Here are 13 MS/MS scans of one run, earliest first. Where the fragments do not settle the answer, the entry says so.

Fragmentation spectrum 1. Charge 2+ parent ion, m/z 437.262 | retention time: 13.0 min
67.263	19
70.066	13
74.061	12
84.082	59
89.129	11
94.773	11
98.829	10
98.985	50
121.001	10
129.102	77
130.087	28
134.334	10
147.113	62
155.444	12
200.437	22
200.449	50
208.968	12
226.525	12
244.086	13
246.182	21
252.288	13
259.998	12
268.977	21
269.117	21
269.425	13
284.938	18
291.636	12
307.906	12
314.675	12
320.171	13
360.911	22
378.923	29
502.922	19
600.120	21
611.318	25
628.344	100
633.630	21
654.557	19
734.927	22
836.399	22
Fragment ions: no assignments
Best candidate: none found

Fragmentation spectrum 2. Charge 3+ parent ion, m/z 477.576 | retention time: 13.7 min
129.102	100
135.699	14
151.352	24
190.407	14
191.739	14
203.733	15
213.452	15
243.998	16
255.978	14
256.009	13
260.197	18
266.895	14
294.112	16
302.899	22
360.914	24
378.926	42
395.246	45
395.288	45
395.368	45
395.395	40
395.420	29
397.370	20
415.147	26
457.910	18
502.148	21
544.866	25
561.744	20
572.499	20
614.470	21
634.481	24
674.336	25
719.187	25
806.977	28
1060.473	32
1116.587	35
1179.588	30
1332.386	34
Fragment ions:
y2 +IK: 260.20
y6: 674.34
y1-18: 129.10
Best candidate: KQDEQKPDSDIK (60%)

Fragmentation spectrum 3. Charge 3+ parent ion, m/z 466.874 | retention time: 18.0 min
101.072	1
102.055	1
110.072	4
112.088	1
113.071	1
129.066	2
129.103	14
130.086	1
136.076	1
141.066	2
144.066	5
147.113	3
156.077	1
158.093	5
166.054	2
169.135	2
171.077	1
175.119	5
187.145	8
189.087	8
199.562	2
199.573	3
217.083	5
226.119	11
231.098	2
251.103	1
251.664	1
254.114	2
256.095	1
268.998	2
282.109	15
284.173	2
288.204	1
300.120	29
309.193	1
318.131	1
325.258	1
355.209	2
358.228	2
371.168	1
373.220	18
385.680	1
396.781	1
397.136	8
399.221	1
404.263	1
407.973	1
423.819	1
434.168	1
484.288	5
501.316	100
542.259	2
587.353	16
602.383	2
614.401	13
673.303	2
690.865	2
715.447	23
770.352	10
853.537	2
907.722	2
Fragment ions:
y1 +K: 147.11
y2 +H: 284.17
y4 +EE: 542.26
y5 +M: 673.30
y6 +P: 770.35
y6^2: 385.68
y1-18: 129.10
y1-17: 130.09
a2: 158.09
immonium E: 102.06
immonium H: 110.07
Best candidate: NAGNTGNPMEEHK (90%)
Calculated mass: 1397.5994 Da | Intensity explained: 13% | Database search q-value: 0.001 | Protein match: Isoprenylcysteine carboxylmethyltransferase family protein (FUT82_16275, A0A0B7H279) | Residues whose order the peaks leave open: N1-N7

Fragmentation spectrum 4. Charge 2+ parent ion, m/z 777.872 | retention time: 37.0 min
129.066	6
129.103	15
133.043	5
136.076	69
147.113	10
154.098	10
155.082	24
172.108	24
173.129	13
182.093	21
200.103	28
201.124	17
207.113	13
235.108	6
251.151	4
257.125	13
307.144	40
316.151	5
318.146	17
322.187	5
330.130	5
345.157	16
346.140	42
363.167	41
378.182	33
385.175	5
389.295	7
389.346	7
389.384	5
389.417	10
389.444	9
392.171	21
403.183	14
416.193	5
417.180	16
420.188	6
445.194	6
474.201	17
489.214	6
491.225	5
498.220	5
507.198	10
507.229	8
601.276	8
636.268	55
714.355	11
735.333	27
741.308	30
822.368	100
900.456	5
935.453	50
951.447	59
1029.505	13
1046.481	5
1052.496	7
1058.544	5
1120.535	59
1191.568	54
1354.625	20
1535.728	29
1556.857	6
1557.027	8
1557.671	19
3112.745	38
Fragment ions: no assignments
Best candidate: no confident match
Several fragments fit a peptide of similar m/z: QAYAGQISVEEAC[+57.0215]K [z=2] - y1 147.11, b2 200.10, y2 307.14, b3 363.17, y3 378.18, b5 491.23, y5 636.27, y6 735.33, y7 822.37, y8 935.45, y10 1120.54, y11 1191.57, y12 1354.63

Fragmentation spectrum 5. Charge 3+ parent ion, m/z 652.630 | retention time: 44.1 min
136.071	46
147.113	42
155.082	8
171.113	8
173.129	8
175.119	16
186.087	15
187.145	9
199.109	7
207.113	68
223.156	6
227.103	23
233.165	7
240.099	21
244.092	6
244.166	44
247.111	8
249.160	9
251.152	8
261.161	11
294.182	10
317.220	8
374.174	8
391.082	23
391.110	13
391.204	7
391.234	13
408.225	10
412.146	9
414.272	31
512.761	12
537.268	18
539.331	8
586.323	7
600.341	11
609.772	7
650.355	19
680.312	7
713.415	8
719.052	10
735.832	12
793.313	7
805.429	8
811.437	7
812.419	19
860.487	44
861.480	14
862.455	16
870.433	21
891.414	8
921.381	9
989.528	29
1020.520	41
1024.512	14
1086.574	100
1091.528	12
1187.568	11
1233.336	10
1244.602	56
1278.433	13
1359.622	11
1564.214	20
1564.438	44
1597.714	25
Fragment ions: no assignments
Best candidate: no confident match

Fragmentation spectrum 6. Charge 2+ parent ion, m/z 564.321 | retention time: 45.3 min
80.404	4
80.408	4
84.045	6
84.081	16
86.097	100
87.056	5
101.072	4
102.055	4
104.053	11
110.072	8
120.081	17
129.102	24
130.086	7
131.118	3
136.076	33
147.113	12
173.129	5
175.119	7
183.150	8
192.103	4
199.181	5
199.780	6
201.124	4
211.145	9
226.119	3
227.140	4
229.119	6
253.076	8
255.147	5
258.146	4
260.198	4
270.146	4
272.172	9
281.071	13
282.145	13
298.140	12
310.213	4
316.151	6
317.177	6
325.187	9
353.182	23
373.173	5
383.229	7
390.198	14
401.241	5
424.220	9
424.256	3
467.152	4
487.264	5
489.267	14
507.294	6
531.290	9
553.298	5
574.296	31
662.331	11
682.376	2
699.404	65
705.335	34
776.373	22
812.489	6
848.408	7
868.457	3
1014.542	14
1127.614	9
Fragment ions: no assignments
Best candidate: no confident match

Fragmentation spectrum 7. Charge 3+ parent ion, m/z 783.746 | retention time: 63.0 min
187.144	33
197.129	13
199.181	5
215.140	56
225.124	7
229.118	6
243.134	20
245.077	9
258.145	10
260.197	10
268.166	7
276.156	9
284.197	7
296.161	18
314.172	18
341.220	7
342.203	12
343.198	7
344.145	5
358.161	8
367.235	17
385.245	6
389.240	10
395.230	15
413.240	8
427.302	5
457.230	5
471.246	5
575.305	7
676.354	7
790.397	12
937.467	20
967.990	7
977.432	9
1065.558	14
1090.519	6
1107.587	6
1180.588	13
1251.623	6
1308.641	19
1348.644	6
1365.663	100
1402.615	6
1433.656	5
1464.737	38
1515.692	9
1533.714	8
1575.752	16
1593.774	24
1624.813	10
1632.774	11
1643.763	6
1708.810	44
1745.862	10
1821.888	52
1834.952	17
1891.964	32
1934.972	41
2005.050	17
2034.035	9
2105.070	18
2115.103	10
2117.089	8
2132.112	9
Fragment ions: no assignments
Best candidate: not identified
Several fragments fit a peptide of similar m/z: EIAVLLDEVGGADKFNTGEIEK [z=3] - b2 243.13, y2 276.16, b3 314.17, y3 389.24, b4 413.24, y5 575.31, y6 676.35, y7 790.40, y8 937.47, y9 1065.56, y10 1180.59, y11 1251.62, y12 1308.64, y13 1365.66, y14 1464.74, y15 1593.77, y16 1708.81, y17 1821.89, y18 1934.97, y19 2034.04, y20 2105.07

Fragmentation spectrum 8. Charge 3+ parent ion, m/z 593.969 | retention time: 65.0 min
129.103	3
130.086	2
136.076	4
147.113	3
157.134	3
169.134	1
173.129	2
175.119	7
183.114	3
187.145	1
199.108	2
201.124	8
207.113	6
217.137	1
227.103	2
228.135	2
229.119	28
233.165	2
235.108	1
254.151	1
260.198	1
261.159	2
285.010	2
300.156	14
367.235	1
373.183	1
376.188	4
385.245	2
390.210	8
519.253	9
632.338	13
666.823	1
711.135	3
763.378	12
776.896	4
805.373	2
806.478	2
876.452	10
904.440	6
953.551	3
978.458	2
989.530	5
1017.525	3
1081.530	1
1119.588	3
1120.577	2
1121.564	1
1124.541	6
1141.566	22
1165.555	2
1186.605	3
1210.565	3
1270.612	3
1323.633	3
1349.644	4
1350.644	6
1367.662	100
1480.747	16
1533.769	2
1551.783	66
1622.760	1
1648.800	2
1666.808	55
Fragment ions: no assignments
Best candidate: no confident match

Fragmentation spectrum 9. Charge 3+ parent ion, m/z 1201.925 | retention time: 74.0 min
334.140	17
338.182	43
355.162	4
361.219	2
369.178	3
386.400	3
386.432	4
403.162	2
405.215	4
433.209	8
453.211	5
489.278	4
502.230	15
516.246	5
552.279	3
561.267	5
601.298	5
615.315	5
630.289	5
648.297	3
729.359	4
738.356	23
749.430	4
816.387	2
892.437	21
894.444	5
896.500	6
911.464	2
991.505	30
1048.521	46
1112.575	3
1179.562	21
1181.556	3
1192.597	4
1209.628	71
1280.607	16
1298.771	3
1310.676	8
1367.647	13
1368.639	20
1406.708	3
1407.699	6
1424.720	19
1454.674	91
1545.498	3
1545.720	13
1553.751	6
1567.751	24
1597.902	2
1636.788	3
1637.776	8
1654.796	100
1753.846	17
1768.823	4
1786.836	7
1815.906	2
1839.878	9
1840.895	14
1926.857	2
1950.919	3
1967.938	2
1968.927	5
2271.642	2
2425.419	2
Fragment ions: no assignments
Best candidate: none found
Several fragments fit a peptide of similar m/z: ADFVQSVSISSTMGPGVWVDYR [z=2] - b3 334.14, y2 338.18, b4 433.21, y3 453.21, y4 552.28, b5 561.27, b6 648.30, y5 738.36, y7 894.44, y8 991.51, y9 1048.52, y10 1179.56, y11 1280.61, y12 1367.65, y13 1454.67, y14 1567.75, y15 1654.80, y17 1840.90

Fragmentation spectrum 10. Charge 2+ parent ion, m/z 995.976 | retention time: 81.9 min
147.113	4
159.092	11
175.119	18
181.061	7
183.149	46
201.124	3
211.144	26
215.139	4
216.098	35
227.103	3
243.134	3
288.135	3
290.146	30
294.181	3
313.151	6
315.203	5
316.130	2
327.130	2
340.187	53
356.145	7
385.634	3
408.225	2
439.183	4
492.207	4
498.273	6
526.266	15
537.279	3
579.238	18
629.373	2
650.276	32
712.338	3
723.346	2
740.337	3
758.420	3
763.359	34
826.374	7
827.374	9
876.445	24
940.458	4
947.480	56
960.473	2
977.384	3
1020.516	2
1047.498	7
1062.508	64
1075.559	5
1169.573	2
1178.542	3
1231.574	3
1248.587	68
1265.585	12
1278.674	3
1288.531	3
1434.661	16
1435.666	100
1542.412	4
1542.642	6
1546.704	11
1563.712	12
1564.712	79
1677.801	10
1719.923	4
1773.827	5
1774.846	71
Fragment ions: no assignments
Best candidate: none found
Several fragments fit a peptide of similar m/z: SQPIEWWDALLASSDDR [z=2] - y1 175.12, b2 216.10, y2 290.15, b3 313.15, y4 492.21, y5 579.24, y6 650.28, y7 763.36, y8 876.45, y9 947.48, y10 1062.51, y11 1248.59, y12 1434.66, y13 1563.71

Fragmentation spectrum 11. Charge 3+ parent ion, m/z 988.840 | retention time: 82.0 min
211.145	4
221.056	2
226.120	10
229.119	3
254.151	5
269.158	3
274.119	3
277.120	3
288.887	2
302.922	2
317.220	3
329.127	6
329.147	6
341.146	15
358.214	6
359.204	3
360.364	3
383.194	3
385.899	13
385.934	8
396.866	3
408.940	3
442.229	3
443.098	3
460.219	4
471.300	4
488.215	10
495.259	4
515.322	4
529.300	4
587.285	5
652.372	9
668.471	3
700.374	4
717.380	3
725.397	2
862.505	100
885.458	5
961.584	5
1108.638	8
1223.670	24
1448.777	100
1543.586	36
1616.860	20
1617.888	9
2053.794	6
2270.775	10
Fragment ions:
y6: 652.37
y8 +PI: 862.51
y9 +V: 961.58
y10 +F: 1108.64
y11 +D: 1223.67
y13 +PQ: 1448.78
y15 +PA: 1616.86
b8: 717.38
b4-18: 329.15
b5-18: 442.23
int PI: 211.15
int PQ: 226.12
int AC[+57.0215]P: 329.13
int PQD: 341.15
int PIF: 358.21
int PIFL: 471.30
int PQDF: 488.22
int PQDFV: 587.29
Best candidate: SATSLASVIGTEAC[+57.0215]PAPQDFVPIFLSSAK (90%)
Calculated mass: 2963.4950 Da | Intensity explained: 69% | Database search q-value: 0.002 | Protein match: Biotin--(Acetyl-CoA-carboxylase) ligase (FUT82_04140, A0A0B7GR48) | Residues whose order the peaks leave open: S1-V8, I9-C14, P15-A16, P17-Q18, P22-I23, F24-K29

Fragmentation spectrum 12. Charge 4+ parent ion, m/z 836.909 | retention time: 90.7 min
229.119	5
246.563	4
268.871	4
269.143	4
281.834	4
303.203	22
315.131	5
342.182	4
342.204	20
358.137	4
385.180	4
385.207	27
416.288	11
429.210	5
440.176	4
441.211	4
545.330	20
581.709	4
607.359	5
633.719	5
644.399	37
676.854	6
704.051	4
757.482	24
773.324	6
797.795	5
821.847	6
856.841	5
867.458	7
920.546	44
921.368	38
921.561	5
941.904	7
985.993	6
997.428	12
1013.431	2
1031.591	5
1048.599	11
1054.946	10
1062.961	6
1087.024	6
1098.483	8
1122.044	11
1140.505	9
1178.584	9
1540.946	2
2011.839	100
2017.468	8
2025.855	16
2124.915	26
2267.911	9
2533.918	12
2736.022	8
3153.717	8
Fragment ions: no assignments
Best candidate: no confident match

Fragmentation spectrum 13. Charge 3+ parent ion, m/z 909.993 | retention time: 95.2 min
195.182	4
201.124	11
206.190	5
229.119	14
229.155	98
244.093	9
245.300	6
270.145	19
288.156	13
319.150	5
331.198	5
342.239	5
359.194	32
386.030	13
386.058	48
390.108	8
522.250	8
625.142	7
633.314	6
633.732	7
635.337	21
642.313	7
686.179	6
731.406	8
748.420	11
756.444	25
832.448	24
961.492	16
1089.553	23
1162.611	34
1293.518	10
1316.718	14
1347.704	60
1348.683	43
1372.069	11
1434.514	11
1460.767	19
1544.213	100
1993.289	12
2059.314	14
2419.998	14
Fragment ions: no assignments
Best candidate: unassigned

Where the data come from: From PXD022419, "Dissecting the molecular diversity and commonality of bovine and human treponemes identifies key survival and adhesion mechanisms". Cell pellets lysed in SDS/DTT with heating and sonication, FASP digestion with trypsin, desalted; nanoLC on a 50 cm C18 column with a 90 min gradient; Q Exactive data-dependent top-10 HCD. Recorded for this sample: organism: Treponema phagedenis; material: cell pellet. Proteins were digested with trypsin. Analysis was carried out on Q Exactive.